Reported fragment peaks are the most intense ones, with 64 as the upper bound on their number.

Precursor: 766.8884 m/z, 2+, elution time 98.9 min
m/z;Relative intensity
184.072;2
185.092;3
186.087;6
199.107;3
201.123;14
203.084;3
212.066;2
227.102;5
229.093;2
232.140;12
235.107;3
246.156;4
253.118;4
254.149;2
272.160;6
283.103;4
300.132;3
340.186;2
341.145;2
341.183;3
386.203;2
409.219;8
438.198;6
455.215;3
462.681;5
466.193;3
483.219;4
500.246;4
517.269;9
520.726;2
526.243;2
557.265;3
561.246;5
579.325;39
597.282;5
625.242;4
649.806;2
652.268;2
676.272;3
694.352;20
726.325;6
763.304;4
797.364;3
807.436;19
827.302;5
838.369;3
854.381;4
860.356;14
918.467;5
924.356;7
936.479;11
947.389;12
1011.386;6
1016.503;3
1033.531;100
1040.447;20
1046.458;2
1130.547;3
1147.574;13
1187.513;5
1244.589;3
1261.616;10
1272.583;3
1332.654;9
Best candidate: SIANNPEIDGIYAR
Confidence: 99%
Mods: none | Elemental formula: C66H105N19O23 | Explained intensity: 65% | Bond coverage: 10 of 13 | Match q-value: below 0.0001 | Protein match: site-specific DNA-methyltransferase (adenine-specific) (CT1729, Q8KBQ5) | Location: 524-537 | Taxon: Chlorobaculum tepidum | Observed mass: 1531.762 Da | Residues the ladder does not order: S1-I2, G10-I11, A13-R14
Fragment annotation: 246.156 -> y2 +AR; 409.219 -> y3 +Y; 579.325 -> y5 +GI; 694.352 -> y6 +D; 807.436 -> y7 +I; 936.479 -> y8 +E; 1033.531 -> y9 +P; 517.269 -> y9++; 1147.574 -> y10 +N; 1261.616 -> y11 +N; 1332.654 -> y12 +A; 201.123 -> b2 +SI; 272.160 -> b3 +A; 386.203 -> b4 +N; 500.246 -> b5 +N; 918.467 -> y8-H2O; 1016.503 -> y9-NH3; 1130.547 -> y10-NH3; 1244.589 -> y11-NH3; 254.149 -> b3-H2O; 483.219 -> b5-NH3; 186.087 -> AN internal; 199.107 -> PE-CO internal; 227.102 -> PE internal; 229.093 -> NN internal; 235.107 -> YA internal; 300.132 -> ANN internal; 340.186 -> PEI internal; 341.145 -> NPE internal; 455.215 -> PEID internal
Probable second peptide in the scan: MAVSHAEAGADFVSPSDM[+15.9949]MDGR, 3+, precursor 766.32. Ions: 203.084 -> b2; 232.140 -> y2; 526.243 -> b5; 597.282 -> b6; 625.242 -> y5; 726.325 -> b7; 797.364 -> b8; 827.302 -> y7; 854.381 -> b9; 924.356 -> y8; 1011.386 -> y9; 1040.447 -> b11; 1187.513 -> b12

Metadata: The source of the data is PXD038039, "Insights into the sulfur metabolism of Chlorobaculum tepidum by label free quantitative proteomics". The sample derives from Chlorobaculum tepidum TLS. Sample conditions: material: whole cell lysate; time: 40 hours post incubation. The enzyme used for digestion was trypsin. Acquired with HCD fragmentation.